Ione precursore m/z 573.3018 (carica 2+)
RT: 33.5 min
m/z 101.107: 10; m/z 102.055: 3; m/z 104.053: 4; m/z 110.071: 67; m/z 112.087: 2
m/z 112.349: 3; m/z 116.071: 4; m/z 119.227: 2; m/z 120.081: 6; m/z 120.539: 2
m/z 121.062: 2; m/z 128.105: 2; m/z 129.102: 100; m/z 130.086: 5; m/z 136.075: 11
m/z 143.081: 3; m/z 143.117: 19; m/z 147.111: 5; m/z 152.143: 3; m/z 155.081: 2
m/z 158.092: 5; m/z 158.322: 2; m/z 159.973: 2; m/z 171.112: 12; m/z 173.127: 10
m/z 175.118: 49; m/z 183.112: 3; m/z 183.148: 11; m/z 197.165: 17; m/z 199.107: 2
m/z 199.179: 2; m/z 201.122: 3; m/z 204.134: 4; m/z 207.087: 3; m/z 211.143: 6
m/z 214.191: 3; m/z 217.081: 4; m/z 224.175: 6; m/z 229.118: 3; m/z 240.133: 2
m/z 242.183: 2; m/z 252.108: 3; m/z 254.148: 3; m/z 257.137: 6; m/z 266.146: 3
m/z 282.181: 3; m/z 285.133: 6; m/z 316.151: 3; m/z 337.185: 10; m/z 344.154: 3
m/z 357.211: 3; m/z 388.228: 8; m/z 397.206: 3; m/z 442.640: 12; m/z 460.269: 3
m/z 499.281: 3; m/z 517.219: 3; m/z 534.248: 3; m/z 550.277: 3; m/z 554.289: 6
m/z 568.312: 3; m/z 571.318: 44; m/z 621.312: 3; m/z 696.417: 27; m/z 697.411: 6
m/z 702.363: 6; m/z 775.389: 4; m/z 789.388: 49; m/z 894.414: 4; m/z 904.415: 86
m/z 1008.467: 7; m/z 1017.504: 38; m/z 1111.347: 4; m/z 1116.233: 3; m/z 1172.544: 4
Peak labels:
y1 175.118
y5 571.318
y6 702.363
y7 789.388
y8 904.415
y9 1017.504
b2 242.183
b3 357.211
y1-NH3 158.092
y3-NH3 344.154
y5-NH3 554.289
b2-H2O 224.175
a1 101.107
a2 214.191
int(PI-CO) 183.148
int(ID-CO) 201.122
int(PI) 211.143
int(ID) 229.118
int(PIA) 282.181
int(IDS) 316.151
int(PIAD) 397.206
M immonium 104.053
R-NH3 immonium 112.087
ID: KIDSMPIADR
Estimated probability: 99%
Modifications: none
Chemical formula: C48H84N14O16S
Share of listed intensity explained: 45%
Source protein: Lipoprotein (HMPREF9195_00249, A0AA87NRG9)
Position in protein: 296-305

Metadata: Recorded for this sample: material: cell pellet. Protein digestion was performed with trypsin. For these measurements the instrument was Q Exactive.